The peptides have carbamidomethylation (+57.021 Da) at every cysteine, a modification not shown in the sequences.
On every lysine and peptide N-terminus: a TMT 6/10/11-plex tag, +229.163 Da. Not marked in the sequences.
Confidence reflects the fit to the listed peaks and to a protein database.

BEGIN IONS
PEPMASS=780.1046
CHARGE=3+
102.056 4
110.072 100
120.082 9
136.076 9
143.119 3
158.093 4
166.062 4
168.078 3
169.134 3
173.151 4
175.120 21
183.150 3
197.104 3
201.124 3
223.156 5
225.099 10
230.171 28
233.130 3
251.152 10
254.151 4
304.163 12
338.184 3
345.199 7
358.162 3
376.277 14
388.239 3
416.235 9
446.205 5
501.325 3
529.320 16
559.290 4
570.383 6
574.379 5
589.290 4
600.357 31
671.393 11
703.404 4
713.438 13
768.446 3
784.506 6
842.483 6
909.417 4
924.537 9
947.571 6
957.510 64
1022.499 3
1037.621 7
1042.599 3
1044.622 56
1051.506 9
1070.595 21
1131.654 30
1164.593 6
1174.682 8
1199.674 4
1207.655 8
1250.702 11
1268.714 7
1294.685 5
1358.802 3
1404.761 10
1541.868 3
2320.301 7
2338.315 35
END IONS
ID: DAIALEDIHSPYANIIVVR
Estimated confidence: 99%
Other possibilities: -
Mods: only the fixed ones
Formula: C103[13C]4H173N26[15N]O31
Calculated mass: 2337.2895 Da
Bonds covered: 13 of 18
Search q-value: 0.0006
Observed mass: 2337.292 Da
Fragment annotation: y1 175.120 | y7 784.506 | y8 947.571 | y9 1044.622 | y10 1131.654 | y11 1268.714 | b1 345.199 | b2 416.235 | b3 529.320 | b4 600.357 | b5 713.438 | b6 842.483 | b7 957.510 | b8 1070.595 | b9 1207.655 | b10 1294.685 | y1-NH3 158.093 | y11-H2O 1250.702 | a2 388.239 | a3 501.325 | a8 1042.599 | parent 2338.315 | int(HS-CO) 197.104 | int(IH-CO) 223.156 | int(HS) 225.099 | int(IH) 251.152 | int(IHS) 338.184 | int(LED) 358.162 | int(PYAN) 446.205 | int(PYANI) 559.290 | imm E 102.056 | imm H 110.072 | imm Y 136.076 | intact tag 230.171

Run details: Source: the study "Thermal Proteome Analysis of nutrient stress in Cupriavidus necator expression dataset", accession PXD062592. Source species: Cupriavidus necator H16. Sample conditions: strain: H16; material: cells. Proteins were cut into peptides with trypsin. Instrument = Q Exactive. Fragment m/z values are singly charged equivalents where a charge could be assigned, and as recorded otherwise.